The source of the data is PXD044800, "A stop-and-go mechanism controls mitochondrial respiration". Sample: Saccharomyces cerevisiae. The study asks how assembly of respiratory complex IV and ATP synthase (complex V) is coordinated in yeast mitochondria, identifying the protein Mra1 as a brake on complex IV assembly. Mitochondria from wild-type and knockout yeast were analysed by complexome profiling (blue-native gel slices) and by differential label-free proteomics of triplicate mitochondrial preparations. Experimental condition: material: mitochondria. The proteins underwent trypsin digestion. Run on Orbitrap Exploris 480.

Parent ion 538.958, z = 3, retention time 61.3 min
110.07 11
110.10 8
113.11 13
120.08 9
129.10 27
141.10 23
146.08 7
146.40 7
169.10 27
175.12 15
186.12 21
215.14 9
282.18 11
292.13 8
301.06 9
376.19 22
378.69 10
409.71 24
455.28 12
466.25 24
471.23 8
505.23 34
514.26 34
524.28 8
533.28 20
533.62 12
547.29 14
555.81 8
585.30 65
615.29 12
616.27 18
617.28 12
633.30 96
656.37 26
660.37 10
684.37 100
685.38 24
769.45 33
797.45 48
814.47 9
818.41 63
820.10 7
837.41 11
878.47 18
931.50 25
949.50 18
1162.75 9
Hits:
  RLEDAVLK[Carbamidomethyl]QESNR, fairly high
Modified residues: carbamidomethylation on K8
Chemical formula: C66H115N23O24
Monoisotopic mass: 1613.8485 Da
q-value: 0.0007
Taxon: Saccharomyces cerevisiae
Marked peaks:
- y1, 175.12
- y3, 376.19
- y6^2+, 409.71
- y7^2+, 466.25
- y4, 505.23
- b4, 514.26
- precursor-NH3^3+, 533.28
- b9^2+, 555.81
- b5, 585.30
- y5-H2O, 615.29
- y5-NH3, 616.27
- y5, 633.30
- a6, 656.37
- b6, 684.37
- a7, 769.45
- b7, 797.45
- y6, 818.41
- y7, 931.50